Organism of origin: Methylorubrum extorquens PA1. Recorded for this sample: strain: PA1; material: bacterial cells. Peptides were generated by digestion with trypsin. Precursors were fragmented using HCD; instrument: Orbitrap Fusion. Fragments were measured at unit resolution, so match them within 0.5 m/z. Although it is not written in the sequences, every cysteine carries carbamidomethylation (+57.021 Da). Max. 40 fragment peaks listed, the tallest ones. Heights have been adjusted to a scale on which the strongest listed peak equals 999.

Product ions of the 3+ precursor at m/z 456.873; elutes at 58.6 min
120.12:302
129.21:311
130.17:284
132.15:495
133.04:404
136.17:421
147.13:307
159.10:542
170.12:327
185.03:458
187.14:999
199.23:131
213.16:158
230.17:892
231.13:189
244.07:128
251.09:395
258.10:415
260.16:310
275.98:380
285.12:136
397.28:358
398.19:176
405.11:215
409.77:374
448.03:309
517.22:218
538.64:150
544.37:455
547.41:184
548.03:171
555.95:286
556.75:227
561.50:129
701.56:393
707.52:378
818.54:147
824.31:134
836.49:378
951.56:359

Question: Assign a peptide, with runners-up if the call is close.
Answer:
1) AWCDEYFHLK (0.99)

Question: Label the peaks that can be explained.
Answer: 120.12 is imm F, 129.21 is y1-H2O+, 136.17 is imm Y, 147.13 is y1+, 159.10 is imm W, 199.23 is y3++, 230.17 is a2+, 258.10 is b2+, 260.16 is y2+, 397.28 is y3+, 544.37 is y4+, 547.41 is y8-H2O++, 707.52 is y5+, 836.49 is y6+, 951.56 is y7+

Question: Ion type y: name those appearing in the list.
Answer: y1, y2, y3, y4, y5, y6 and y7.

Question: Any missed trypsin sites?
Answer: No site was missed.

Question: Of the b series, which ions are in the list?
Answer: b2.

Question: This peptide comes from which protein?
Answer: coproporphyrinogen oxidase (hemF, A0AAX3WGN5), residues 197 to 206; it is shared, with other genes numbering 1.